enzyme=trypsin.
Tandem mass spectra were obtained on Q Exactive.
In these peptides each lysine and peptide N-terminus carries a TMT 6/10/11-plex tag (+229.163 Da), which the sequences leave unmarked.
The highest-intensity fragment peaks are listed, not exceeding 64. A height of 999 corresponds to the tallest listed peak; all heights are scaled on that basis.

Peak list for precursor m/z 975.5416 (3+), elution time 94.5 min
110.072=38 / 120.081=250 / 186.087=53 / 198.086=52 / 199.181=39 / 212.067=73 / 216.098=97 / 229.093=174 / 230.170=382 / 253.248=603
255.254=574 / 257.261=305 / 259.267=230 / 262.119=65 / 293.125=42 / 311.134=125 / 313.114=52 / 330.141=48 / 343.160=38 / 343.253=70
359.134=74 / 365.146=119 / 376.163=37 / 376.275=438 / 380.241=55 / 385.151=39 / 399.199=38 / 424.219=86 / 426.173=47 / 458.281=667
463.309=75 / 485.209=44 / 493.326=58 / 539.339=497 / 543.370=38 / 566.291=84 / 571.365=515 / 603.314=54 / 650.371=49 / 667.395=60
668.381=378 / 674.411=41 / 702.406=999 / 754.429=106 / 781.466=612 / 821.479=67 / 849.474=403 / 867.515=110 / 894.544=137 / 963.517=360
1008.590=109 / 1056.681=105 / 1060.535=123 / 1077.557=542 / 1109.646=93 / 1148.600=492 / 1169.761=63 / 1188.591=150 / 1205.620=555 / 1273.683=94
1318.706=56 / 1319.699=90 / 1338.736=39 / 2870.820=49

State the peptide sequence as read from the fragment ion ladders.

A neutral mass of 2923.603 Da follows from the precursor at m/z 975.5416 with charge 3+.

y series, C-terminal end first, starting from the mass of water plus a proton (19.018):
y1 376.275: +357.257 = K(+229.16)
y2 539.339: +163.064 = Y
y3 668.381: +129.042 = E
y4 781.466: +113.085 = L/I
y5 894.544: +113.078 = L/I
y6 1008.590: +114.046 = N
y7 1109.646: +101.056 = T
Remainder from the last y ion to MH+: 1814.96 = a gap (residues unknown)

The b ions, taken from the N-terminus, build up from a proton (1.007):
b1 343.253: +342.246 = L/I with the terminal +229.16
b2 458.281: +115.028 = D
b3 571.365: +113.084 = L/I
b4 702.406: +131.041 = M
b5 849.474: +147.068 = F
b6 963.517: +114.043 = N
b7 1077.557: +114.040 = N
b8 1148.600: +71.043 = A
b9 1205.620: +57.020 = G
b10 1318.706: +113.086 = L/I

Joining the ladders at b 1318.706 and y 1109.646: 497.27 = a gap (residues unknown)

These steps get as far as LDLMFNNAGL(497.27 Da)TNLLEYK, leaving the gaps open. I and L are not distinguished.

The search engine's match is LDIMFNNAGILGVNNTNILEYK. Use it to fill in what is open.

LGVNN weighs 497.260, for the gap of 497.27.
Whole peptide: calculated 2923.588 Da, measured 2923.603.

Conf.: 0.99
Annotation:
imm. F 120.081
internal-NA 186.087
internal-NT-H2O 198.086
internal-NT 216.098
internal-NN 229.093
intact tag 230.170
internal-FN 262.119
internal-NNT 330.141
b1 343.253
internal-FNN 376.163
y1 376.275
b2 458.281
y2 539.339
a3 543.370
b3 571.365
y3-H2O 650.371
y3 668.381
a4 674.411
b4 702.406
y4 781.466
a5 821.479
b5 849.474
y5 894.544
b6 963.517
y6 1008.590
b7-NH3 1060.535
b7 1077.557
y7 1109.646
b8 1148.600
b9-NH3 1188.591
b9 1205.620
b10 1318.706
b10 13C 1319.699